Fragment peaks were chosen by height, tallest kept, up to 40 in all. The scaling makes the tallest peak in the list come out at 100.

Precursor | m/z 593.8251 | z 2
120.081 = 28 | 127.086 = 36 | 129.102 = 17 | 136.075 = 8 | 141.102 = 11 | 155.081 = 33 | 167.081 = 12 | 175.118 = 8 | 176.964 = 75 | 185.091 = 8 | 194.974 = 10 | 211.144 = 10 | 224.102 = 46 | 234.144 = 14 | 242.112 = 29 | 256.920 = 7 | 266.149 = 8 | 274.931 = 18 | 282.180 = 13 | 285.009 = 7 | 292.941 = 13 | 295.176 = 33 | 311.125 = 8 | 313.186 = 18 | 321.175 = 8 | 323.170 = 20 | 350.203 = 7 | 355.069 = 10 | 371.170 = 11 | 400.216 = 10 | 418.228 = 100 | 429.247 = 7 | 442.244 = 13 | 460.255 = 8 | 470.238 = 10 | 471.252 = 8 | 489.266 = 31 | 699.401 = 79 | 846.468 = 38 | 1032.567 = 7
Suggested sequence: GPSVFPLAPSSK
Chance of being right: 0.99
Explained intensity: 68%
Explained peaks:
  234.144 y2
  321.175 y3
  418.228 y4
  489.266 y5
  699.401 y7
  350.203 y7++
  846.468 y8
  1032.567 y10
  155.081 b2
  242.112 b3
  129.102 y1-H2O
  400.216 y4-H2O
  471.252 y5-H2O
  224.102 b3-H2O
  323.170 b4-H2O
  470.238 b5-H2O
  127.086 a2
  167.081 internal PS-H2O
  185.091 internal PS
  211.144 internal PL
  282.180 internal PLA
  429.247 internal FPLA
  120.081 immonium F

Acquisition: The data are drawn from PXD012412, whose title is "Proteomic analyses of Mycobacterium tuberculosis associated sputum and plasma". The study covers Mycobacterium tuberculosis and Homo sapiens. Proteins were subjected to digestion with trypsin. Recorded with HCD fragmentation (instrument: Q Exactive).